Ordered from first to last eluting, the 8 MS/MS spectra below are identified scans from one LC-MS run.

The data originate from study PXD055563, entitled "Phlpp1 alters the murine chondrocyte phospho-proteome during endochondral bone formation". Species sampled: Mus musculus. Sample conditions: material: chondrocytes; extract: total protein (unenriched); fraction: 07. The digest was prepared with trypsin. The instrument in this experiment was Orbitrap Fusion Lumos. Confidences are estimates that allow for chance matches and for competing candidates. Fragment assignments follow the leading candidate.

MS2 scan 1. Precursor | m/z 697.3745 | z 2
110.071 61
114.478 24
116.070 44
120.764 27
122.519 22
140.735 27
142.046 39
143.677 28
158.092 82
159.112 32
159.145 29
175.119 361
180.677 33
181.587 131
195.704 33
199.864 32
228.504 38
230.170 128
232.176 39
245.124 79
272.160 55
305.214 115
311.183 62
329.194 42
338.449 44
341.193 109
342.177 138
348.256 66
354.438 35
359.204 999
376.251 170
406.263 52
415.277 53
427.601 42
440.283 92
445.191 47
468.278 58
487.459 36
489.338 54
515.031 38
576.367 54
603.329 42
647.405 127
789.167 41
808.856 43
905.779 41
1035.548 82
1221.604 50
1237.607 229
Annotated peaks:
175.119,y1+ +R
359.204,y3+ +PS
376.251,b1+ +[TMTpro]-A
489.338,b2+ +L
576.367,b3+ +S
647.405,b4+ +A
1035.548,b7+ +LC[Carbamidomethyl]D
158.092,y1-NH3+
245.124,y2-NH3+
341.193,y3-H2O+
342.177,y3-NH3+
348.256,a1+
272.160,internal LSA
305.214,cleaved tag
Proposed peptides:
1. [TMTpro]-ALSALC[Carbamidomethyl]DPSR (prob. 98%)
Precursor error: -0.8 ppm | Bonds covered: 6 of 9 | Species: Mus musculus

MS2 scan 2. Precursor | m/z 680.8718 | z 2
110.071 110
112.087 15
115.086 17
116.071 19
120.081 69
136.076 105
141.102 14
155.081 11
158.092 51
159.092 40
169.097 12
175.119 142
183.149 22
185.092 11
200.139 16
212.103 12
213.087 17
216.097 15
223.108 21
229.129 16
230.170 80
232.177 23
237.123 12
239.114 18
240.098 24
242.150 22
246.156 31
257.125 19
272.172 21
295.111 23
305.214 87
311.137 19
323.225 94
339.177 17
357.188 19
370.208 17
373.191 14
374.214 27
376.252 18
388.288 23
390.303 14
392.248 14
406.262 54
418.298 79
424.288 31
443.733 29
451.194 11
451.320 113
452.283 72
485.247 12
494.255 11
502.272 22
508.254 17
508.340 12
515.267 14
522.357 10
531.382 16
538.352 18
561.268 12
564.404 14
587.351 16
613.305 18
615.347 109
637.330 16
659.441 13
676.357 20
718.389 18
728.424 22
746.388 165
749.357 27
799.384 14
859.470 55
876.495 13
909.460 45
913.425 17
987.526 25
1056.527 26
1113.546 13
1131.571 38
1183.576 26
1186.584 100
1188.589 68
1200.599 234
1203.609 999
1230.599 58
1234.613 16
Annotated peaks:
175.119,y1+ +R
246.156,y2+ +A
374.214,y3+ +Q
502.272,y4+ +Q
909.460,y7+ +YML
452.283,b1+ +[TMTpro]-F
615.347,b2+ +Y
746.388,b3+ +M
859.470,b4+ +L
987.526,b5+ +Q
158.092,y1-NH3+
229.129,y2-NH3+
357.188,y3-NH3+
485.247,y4-NH3+
424.288,a1+
587.351,a2+
718.389,a3+
370.208,internal LQQ
373.191,internal MLQ
112.087,imm(R-NH3)
120.081,imm(F)
136.076,imm(Y)
305.214,cleaved tag
Proposed peptides:
1. [TMTpro]-FYMLQQAR (prob. 99%)
Precursor error: -0.2 ppm | Bonds covered: 7 of 7 | Species: Mus musculus

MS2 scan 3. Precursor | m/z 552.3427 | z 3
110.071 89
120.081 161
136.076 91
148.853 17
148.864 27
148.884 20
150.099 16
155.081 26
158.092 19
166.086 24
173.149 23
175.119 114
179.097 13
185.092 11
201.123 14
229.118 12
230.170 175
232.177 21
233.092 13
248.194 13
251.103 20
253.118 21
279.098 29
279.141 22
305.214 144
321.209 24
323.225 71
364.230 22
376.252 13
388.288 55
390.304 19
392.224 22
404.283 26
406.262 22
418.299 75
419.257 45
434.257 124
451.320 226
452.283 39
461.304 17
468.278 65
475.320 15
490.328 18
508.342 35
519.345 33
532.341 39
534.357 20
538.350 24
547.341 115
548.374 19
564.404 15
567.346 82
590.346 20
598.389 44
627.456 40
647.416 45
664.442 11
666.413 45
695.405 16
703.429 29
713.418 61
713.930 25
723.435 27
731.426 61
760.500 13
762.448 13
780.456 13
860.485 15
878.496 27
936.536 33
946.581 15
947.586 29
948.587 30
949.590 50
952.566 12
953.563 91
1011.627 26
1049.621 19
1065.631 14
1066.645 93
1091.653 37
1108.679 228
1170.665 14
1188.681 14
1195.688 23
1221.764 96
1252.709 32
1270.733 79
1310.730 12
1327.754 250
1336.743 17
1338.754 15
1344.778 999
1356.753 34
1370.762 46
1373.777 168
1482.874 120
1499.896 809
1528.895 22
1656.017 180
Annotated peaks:
175.119,y1+ +R
664.442,y3+ +GK[TMTpro]
1011.627,y6+ +SFL
1108.679,y7+ +P
1221.764,y8+ +L
434.257,b1+ +[TMTpro]-E
547.341,b2+ +L
731.426,b4+ +PS
878.496,b5+ +F
158.092,y1-NH3+
647.416,y3-NH3+
760.500,y4-NH3+
1091.653,y7-NH3+
713.418,b4-H2O+
860.485,b5-H2O+
406.262,a1+
519.345,a2+
703.429,a4+
120.081,imm(F)
305.214,cleaved tag
Proposed peptides:
1. [TMTpro]-ELPSFLGK[TMTpro]R (prob. 99%)
Precursor error: -0.0 ppm | Bonds covered: 7 of 8 | Species: Mus musculus

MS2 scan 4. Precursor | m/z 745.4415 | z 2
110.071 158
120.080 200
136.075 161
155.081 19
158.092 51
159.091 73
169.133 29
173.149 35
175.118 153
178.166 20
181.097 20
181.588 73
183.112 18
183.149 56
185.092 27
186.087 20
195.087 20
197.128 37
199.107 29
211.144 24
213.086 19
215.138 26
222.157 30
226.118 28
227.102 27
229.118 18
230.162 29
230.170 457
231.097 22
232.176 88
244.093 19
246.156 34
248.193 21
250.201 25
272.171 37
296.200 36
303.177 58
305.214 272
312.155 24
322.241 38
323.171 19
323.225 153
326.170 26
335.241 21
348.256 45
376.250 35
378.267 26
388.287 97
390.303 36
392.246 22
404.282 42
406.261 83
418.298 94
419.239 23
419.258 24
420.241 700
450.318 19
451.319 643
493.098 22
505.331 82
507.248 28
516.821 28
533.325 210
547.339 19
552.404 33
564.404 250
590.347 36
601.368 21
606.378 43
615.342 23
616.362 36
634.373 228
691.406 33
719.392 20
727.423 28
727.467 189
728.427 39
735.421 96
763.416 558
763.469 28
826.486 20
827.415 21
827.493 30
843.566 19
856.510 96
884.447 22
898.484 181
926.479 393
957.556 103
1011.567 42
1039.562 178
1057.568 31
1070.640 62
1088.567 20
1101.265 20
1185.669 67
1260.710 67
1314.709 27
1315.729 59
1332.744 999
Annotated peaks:
451.319,y1+ +K[TMTpro]
564.404,y2+ +L
727.467,y3+ +Y
856.510,y4+ +E
957.556,y5+ +T
1070.640,y6+ +L
420.241,b1+ +[TMTpro]-D
533.325,b2+ +L
634.373,b3+ +T
763.416,b4+ +E
926.479,b5+ +Y
1039.562,b6+ +L
616.362,b3-H2O+
392.246,a1+
505.331,a2+
606.378,a3+
735.421,a4+
898.484,a5+
1011.567,a6+
197.128,internal LT-H2O
213.086,internal TE-H2O
215.138,internal LT
231.097,internal TE
507.248,internal LTEY
136.075,imm(Y)
305.214,cleaved tag
Proposed peptides:
1. [TMTpro]-DLTEYLK[TMTpro] (prob. 99%)
Precursor error: -0.0 ppm | Bonds covered: 6 of 6

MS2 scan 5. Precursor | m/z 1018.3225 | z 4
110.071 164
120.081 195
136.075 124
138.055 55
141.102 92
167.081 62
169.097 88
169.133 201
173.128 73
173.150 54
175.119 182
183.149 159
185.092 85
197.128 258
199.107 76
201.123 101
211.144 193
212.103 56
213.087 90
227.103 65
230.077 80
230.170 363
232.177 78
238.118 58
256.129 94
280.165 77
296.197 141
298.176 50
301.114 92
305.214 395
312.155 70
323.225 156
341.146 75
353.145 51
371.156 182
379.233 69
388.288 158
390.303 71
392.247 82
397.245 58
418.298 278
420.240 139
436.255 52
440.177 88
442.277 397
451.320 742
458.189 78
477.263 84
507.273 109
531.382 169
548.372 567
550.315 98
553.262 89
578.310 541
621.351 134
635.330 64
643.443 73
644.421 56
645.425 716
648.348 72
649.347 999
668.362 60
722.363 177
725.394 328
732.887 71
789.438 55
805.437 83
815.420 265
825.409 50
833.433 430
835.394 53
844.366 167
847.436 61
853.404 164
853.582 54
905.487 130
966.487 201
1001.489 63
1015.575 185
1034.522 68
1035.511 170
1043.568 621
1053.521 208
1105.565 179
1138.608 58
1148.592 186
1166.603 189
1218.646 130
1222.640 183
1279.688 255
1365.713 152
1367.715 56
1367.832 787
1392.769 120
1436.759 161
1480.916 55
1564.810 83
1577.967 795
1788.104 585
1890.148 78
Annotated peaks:
175.119,y1+ +R
442.277,y4+ +PGL
725.394,y7+ +PGE
1367.832,y10+ +PLK[TMTpro]
1480.916,y11+ +L
1577.967,y12+ +P
1788.104,y14+ +PL
420.240,b1+ +[TMTpro]-D
507.273,b2+ +S
578.310,b3+ +A
649.347,b4+ +A
833.433,b6+ +PS
1043.568,b8+ +PI
815.420,b6-H2O+
392.247,a1+
550.315,a3+
621.351,a4+
805.437,a6+
1015.575,a8+
238.118,internal APS-H2O
256.129,internal APS
280.165,internal SPI-H2O
296.197,internal PVV
298.176,internal SPI
312.155,internal DPV
341.146,internal GEPG
371.156,internal PASD
379.233,internal PIPA
397.245,internal PVVT
458.189,internal PASDS
643.443,internal PLK[TMTpro]
853.582,internal PLPLK[TMTpro]
305.214,cleaved tag
Proposed peptides:
1. [TMTpro]-DSAAPSPIPASDSLSADPVVTPLPLPLK[TMTpro]PGEPGLR (prob. 90%)
Precursor error: +0.3 ppm | Bonds covered: 13 of 34 | Species: Mus musculus

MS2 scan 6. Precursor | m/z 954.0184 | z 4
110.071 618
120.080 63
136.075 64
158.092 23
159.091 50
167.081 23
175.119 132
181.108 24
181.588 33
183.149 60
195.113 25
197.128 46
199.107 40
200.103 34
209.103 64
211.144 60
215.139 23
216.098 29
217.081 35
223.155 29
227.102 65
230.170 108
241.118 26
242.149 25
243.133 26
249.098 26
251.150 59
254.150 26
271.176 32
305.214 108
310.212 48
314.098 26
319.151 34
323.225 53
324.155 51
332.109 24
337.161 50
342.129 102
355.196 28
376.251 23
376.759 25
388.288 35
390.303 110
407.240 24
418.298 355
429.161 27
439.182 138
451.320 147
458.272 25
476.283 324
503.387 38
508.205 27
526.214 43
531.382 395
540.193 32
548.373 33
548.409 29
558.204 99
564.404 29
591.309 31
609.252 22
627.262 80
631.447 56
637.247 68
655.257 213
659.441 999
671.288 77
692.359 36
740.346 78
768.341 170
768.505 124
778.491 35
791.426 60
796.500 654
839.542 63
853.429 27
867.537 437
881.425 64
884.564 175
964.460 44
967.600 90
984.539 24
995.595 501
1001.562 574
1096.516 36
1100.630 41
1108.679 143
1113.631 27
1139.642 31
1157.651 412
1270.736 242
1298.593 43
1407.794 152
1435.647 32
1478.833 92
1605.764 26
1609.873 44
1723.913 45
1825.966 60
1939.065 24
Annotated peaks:
175.119,y1+ +R
476.283,y4+ +STL
591.309,y5+ +D
692.359,y6+ +T
791.426,y7+ +V
1001.562,y9+ +PI
1100.630,y10+ +V
1157.651,y11+ +G
1270.736,y12+ +L
1407.794,y13+ +H
1478.833,y14+ +A
1609.873,y15+ +M
1723.913,y16+ +N
418.298,b1+ +[TMTpro]-L
531.382,b2+ +I
659.441,b3+ +Q
796.500,b4+ +H
867.537,b5+ +A
995.595,b6+ +Q
1108.679,b7+ +I
158.092,y1-NH3+
271.176,y2-NH3+
458.272,y4-H2O+
984.539,y9-NH3+
1139.642,y11-H2O+
778.491,b4-H2O+
390.303,a1+
503.387,a2+
631.447,a3+
768.505,a4+
839.542,a5+
967.600,a6+
181.108,internal HA-CO
183.149,internal IP-CO
195.113,internal PP
197.128,internal VP
199.107,internal PE-CO
200.103,internal AQ
209.103,internal HA
211.144,internal IP
215.139,internal IT
216.098,internal TN
217.081,internal SE
223.155,internal HL-CO
227.102,internal PE
242.149,internal IQ
243.133,internal EI
251.150,internal HL
254.150,internal GVP
310.212,internal VPI
314.098,internal EDS-H2O
324.155,internal PPE
332.109,internal EDS
337.161,internal QHA
342.129,internal PED
407.240,internal HLGV
429.161,internal PEDS
439.182,internal PPED
526.214,internal PPEDS
558.204,internal PEDSE
655.257,internal PPEDSE
671.288,internal PEDSEI
110.071,imm(H)
305.214,cleaved tag
Proposed peptides:
1. [TMTpro]-LIQHAQIPPEDSEIITNMAHLGVPIVTDSTLR (prob. 99%)
Precursor error: -0.6 ppm | Bonds covered: 20 of 31 | Species: Mus musculus

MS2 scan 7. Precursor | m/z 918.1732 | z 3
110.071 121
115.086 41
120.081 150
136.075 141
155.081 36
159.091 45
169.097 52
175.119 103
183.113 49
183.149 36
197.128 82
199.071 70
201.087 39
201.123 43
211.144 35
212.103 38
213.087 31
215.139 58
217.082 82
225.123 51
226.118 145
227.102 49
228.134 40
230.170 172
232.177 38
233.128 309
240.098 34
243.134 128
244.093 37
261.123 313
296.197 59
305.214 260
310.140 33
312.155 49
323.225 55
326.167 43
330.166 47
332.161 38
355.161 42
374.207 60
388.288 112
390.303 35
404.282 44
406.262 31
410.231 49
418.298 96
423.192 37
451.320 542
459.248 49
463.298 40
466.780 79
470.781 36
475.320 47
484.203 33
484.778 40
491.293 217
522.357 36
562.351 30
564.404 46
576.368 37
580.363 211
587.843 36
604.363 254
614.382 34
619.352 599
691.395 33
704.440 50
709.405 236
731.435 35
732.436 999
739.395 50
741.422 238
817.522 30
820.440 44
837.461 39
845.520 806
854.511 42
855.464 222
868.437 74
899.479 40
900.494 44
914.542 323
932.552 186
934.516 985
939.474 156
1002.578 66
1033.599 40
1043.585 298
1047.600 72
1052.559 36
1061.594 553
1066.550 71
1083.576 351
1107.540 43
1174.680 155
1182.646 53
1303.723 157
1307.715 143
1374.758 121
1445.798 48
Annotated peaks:
451.320,y1+ +K[TMTpro]
580.363,y2+ +E
709.405,y3+ +E
837.461,y4+ +Q
934.516,y5+ +P
1047.600,y6+ +L
1307.715,y8+ +PY
491.293,b1+ +[TMTpro]-W
619.352,b2+ +Q
732.436,b3+ +L
845.520,b4+ +L
932.552,b5+ +S
1061.594,b6+ +E
1174.680,b7+ +L
1303.723,b8+ +E
1374.758,b9+ +A
1445.798,b10+ +A
562.351,y2-H2O+
691.395,y3-H2O+
820.440,y4-NH3+
410.231,y4-H2O++
459.248,y5-NH3++
914.542,b5-H2O+
1043.585,b6-H2O+
463.298,a1+
704.440,a3+
817.522,a4+
1033.599,a6+
169.097,internal AP
183.113,internal LS-H2O
183.149,internal LP-CO
199.071,internal SE-H2O
201.087,internal EA
201.123,internal LS
211.144,internal LP
215.139,internal EL-CO
217.082,internal SE
225.123,internal EL-H2O
226.118,internal PQ
233.128,internal PY-CO
243.134,internal EL
261.123,internal PY
312.155,internal LSE-H2O
330.166,internal LSE
332.161,internal APY
355.161,internal PQE
374.207,internal PYL
484.203,internal PQEE
136.075,imm(Y)
159.091,imm(W)
305.214,cleaved tag
Proposed peptides:
1. [TMTpro]-WQLLSELEAAPYLPQEEK[TMTpro] (prob. 99%)
Precursor error: -0.1 ppm | Bonds covered: 16 of 17

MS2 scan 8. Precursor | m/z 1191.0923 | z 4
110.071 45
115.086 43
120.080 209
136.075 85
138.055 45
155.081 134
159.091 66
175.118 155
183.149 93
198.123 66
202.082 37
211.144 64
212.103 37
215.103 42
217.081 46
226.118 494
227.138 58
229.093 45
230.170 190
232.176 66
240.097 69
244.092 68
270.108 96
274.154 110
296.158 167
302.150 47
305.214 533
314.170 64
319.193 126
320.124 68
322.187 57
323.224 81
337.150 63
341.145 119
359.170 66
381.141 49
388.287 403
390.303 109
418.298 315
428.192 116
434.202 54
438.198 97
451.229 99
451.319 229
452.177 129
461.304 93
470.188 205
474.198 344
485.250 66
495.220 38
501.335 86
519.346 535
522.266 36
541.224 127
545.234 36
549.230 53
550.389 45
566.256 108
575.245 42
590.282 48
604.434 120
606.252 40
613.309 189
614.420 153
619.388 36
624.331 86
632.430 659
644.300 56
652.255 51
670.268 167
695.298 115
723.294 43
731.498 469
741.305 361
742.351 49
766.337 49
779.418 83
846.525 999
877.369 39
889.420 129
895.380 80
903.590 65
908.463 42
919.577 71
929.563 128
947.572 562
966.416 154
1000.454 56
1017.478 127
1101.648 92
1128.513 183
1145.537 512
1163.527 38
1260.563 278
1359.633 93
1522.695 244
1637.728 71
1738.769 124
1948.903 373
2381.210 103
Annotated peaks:
175.118,y1+ +R
322.187,y2+ +F
485.250,y3+ +Y
613.309,y4+ +Q
742.351,y5+ +E
889.420,y6+ +F
1017.478,y7+ +Q
1145.537,y8+ +Q
1260.563,y9+ +D
1359.633,y10+ +V
1522.695,y11+ +Y
1637.728,y12+ +D
1738.769,y13+ +T
1948.903,y15+ +PI
2381.210,y16+ +K[TMTpro]
418.298,b1+ +[TMTpro]-L
519.346,b2+ +T
632.430,b3+ +I
731.498,b4+ +V
846.525,b5+ +D
947.572,b6+ +T
1101.648,b8+ +PG
1000.454,y7-NH3+
1128.513,y8-NH3+
501.335,b2-H2O+
614.420,b3-H2O+
929.563,b6-H2O+
390.303,a1+
604.434,a3+
919.577,a6+
155.081,internal PG
183.149,internal PI-CO
202.082,internal NS
211.144,internal PI
215.103,internal VD
217.081,internal DT
229.093,internal NN
244.092,internal DQ
302.150,internal PGF
320.124,internal FGD
359.170,internal PGFG
474.198,internal PGFGD
545.234,internal PGFGDA
590.282,internal PITDY
619.388,internal WK[TMTpro]
779.418,internal C[Carbamidomethyl]WK[TMTpro]
908.463,internal EC[Carbamidomethyl]WK[TMTpro]
120.080,imm(F)
136.075,imm(Y)
159.091,imm(W)
305.214,cleaved tag
Proposed peptides:
1. [TMTpro]-LTIVDTPGFGDAVNNSEC[Carbamidomethyl]WK[TMTpro]PITDYVDQQFEQYFR (prob. 99%)
Precursor error: +1.0 ppm | Bonds covered: 22 of 34